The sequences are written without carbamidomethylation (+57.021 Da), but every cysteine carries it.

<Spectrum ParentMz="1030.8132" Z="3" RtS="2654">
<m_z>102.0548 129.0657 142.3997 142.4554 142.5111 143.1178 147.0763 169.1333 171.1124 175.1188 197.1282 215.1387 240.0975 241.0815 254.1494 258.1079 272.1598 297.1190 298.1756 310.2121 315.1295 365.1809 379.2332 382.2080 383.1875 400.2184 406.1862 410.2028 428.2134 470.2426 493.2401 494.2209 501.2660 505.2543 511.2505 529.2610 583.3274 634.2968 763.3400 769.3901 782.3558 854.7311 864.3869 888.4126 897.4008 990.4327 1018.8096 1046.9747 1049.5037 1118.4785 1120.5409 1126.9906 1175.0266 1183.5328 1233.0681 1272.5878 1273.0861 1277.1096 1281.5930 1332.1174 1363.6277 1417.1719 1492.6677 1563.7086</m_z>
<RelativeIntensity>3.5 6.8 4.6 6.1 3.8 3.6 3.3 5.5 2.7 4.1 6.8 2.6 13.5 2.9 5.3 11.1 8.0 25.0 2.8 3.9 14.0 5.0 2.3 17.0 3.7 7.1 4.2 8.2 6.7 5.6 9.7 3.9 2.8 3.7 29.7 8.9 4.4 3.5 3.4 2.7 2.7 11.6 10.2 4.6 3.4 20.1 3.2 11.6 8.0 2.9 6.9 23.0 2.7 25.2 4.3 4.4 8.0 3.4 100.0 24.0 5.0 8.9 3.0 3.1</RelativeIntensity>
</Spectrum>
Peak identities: 175.1188 (y1); 406.1862 (y3); 505.2543 (y4); 634.2968 (y5); 763.3400 (y6); 864.3869 (y7); 1049.5037 (y9); 1120.5409 (y10); 1363.6277 (y12); 1492.6677 (y13); 1563.7086 (y14); 782.3558 (y14++); 897.4008 (y16++); 990.4327 (y18++); 1046.9747 (y19++); 1126.9906 (y20++); 1183.5328 (y21++); 1233.0681 (y22++); 1281.5930 (y23++); 1332.1174 (y24++); 1417.1719 (y26++); 258.1079 (b2); 315.1295 (b3); 428.2134 (b4); 529.2610 (b5); 1118.4785 (y20-NH3++); 1175.0266 (y21-NH3++); 1272.5878 (y23-H2O++); 1273.0861 (y23-NH3++); 240.0975 (b2-H2O); 241.0815 (b2-NH3); 297.1190 (b3-H2O); 410.2028 (b4-H2O); 511.2505 (b5-H2O); 102.0548 (a1); 400.2184 (a4); 501.2660 (a5); 129.0657 (int. AG); 143.1178 (int. GL-CO); 169.1333 (int. PV-CO); 171.1124 (int. GL); 197.1282 (int. PV); 215.1387 (int. LT); 254.1494 (int. GLT-H2O); 272.1598 (int. GLT); 298.1756 (int. TPV); 310.2121 (int. PVL); 470.2426 (int. PVLC); 583.3274 (int. PVLCI)
Proposed peptide: EQGLTPVLCIGETEAENEAGKTEEVCAR - 0.99
Mass error: -3.4 ppm
Share of listed intensity explained: 85%
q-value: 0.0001
Neutral mass: 3089.418 Da
Residues the ladder does not order: E1-Q2, G11-E12, T13-E14, N17-E18, G20-K21, C26-A27

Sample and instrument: Digestion: trypsin. Acquisition: HCD on Orbitrap Exploris 480.